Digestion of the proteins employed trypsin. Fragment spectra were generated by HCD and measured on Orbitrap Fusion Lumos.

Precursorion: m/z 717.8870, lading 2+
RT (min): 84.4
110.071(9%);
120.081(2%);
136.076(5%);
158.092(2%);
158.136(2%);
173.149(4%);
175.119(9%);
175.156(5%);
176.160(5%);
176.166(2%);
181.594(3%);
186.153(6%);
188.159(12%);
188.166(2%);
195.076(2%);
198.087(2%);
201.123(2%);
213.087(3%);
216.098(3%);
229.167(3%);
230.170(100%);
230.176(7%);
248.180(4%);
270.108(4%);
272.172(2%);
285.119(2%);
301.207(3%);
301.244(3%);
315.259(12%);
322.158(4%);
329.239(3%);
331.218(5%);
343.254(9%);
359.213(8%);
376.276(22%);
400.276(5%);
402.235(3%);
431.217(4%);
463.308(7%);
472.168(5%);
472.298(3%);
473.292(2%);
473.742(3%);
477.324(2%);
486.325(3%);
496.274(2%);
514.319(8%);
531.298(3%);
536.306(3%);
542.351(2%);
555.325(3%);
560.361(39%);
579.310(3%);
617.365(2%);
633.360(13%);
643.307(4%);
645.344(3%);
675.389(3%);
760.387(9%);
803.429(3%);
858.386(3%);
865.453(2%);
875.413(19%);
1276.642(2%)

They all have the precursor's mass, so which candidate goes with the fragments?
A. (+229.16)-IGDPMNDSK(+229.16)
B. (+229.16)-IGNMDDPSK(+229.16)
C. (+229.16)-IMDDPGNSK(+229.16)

Option B.

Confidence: firm, 99%
Annotation:
| m/z | ion |
|---|---|
| 376.276 | y(1) |
| 463.308 | y(2) |
| 560.361 | y(3) |
| 675.389 | y(4) |
| 343.254 | b(1) |
| 400.276 | b(2) |
| 514.319 | b(3) |
| 760.387 | b(5) |
| 875.413 | b(6) |
| 542.351 | y(3)-H2O |
| 858.386 | b(6)-NH3 |
| 315.259 | a(1) |
| 486.325 | a(3) |
| 230.170 | tag ion |